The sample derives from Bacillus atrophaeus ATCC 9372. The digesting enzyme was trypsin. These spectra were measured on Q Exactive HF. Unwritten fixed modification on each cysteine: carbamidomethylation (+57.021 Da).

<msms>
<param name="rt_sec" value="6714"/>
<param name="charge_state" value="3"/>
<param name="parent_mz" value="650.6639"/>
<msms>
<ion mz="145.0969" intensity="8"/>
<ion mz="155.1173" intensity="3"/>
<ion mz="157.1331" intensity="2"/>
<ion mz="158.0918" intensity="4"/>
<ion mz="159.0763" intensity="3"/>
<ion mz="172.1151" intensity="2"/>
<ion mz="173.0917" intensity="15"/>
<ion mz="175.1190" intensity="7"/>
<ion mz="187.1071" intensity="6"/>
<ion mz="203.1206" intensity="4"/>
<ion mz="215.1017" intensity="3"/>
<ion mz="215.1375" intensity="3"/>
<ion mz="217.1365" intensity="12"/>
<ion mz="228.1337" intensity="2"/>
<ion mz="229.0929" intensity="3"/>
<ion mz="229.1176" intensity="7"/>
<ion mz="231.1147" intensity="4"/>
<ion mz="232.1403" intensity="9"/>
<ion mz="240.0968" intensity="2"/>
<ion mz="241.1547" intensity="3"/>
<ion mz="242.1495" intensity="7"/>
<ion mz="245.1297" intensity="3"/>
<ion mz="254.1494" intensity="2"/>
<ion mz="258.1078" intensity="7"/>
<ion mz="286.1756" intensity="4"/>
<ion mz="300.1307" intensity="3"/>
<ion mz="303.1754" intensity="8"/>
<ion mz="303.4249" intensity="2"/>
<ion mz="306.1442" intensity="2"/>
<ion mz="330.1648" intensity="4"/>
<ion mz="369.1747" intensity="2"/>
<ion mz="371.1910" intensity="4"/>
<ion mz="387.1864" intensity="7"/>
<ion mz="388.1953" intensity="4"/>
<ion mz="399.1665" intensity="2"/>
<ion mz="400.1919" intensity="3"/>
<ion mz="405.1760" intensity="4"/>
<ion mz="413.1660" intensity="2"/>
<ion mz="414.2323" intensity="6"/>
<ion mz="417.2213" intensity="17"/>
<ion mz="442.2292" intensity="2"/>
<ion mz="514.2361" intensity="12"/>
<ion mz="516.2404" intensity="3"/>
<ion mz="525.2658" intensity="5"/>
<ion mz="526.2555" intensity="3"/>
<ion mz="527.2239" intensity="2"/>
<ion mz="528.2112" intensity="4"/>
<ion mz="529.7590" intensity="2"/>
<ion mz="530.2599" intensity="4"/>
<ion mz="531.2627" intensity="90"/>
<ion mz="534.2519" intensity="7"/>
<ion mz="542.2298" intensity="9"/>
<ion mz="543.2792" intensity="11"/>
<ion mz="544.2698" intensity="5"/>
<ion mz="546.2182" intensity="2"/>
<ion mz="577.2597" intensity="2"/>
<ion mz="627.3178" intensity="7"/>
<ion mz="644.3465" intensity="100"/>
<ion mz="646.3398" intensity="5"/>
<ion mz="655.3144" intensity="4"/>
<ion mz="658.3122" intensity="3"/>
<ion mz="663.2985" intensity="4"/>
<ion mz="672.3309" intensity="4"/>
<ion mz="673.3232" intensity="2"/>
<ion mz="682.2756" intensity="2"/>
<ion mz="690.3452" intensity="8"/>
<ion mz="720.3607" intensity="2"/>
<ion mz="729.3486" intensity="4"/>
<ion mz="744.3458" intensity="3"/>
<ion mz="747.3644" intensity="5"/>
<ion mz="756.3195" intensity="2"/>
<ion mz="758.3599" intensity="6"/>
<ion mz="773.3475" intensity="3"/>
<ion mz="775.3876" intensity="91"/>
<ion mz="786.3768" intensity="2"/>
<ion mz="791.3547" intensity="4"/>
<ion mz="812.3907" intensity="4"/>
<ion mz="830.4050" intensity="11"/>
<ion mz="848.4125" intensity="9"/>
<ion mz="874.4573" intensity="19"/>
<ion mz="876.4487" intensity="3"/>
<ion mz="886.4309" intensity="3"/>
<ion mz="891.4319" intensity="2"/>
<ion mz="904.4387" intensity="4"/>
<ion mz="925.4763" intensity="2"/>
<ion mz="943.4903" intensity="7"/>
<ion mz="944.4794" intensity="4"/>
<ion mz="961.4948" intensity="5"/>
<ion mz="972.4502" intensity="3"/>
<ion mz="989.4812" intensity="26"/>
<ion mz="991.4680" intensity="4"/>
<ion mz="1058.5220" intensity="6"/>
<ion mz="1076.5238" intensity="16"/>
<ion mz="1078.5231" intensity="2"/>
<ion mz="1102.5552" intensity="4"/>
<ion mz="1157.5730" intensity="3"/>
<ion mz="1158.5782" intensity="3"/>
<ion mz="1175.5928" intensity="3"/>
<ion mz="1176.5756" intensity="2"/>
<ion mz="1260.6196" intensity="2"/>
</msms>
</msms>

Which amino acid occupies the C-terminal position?
Residue: arginine (R).

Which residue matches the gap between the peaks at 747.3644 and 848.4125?
With a residue mass of 101.0477, threonine (T) matches the gap of 101.0481.

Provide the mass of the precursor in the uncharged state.
Multiplying (m/z − 1.00728) by 3 gives a neutral mass of 1948.970 Da.

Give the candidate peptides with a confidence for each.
{"TAIQEFGTLDVMINNAGR": "99%"}

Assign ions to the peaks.
- a2, 145.0969
- y1-NH3, 158.0918
- internal GT, 159.0763
- b2, 173.0917
- y1, 175.1190
- internal DV-CO, 187.1071
- internal VM-CO, 203.1206
- internal DV, 215.1017
- internal TL, 215.1375
- internal MI-CO, 217.1365
- internal IN, 228.1337
- internal NN, 229.0929
- internal LD, 229.1176
- internal VM, 231.1147
- y2, 232.1403
- internal QE-H2O, 240.0968
- internal IQ, 242.1495
- internal MI, 245.1297
- internal QE, 258.1078
- b3, 286.1756
- internal NNA, 300.1307
- y3, 303.1754
- internal FGT, 306.1442
- internal TLD, 330.1648
- internal IQE, 371.1910
- internal GTLD, 387.1864
- y7++, 388.1953
- y4-NH3, 400.1919
- internal QEF, 405.1760
- b4, 414.2323
- y4, 417.2213
- internal AIQE, 442.2292
- y5-NH3, 514.2361
- b5-H2O, 525.2658
- b5-NH3, 526.2555
- y5, 531.2627
- b5, 543.2792
- y6-NH3, 627.3178
- y6, 644.3465
- b6-H2O, 672.3309
- b6-NH3, 673.3232
- b6, 690.3452
- b7-H2O, 729.3486
- b7, 747.3644
- y7-NH3, 758.3599
- y7, 775.3876
- b8-H2O, 830.4050
- b8, 848.4125
- y8, 874.4573
- b9-H2O, 943.4903
- b9-NH3, 944.4794
- b9, 961.4948
- y9-NH3, 972.4502
- y9, 989.4812
- b10-H2O, 1058.5220
- b10, 1076.5238
- y10, 1102.5552
- b11-H2O, 1157.5730
- b11-NH3, 1158.5782
- b11, 1175.5928

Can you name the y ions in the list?
y1, y2, y3, y4, y5, y6, y7, y8, y9 and y10.

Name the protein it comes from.
Glucose-1-dehydrogenase (BATR1942_20675, A0ABM5M4J9), residues 78 to 95.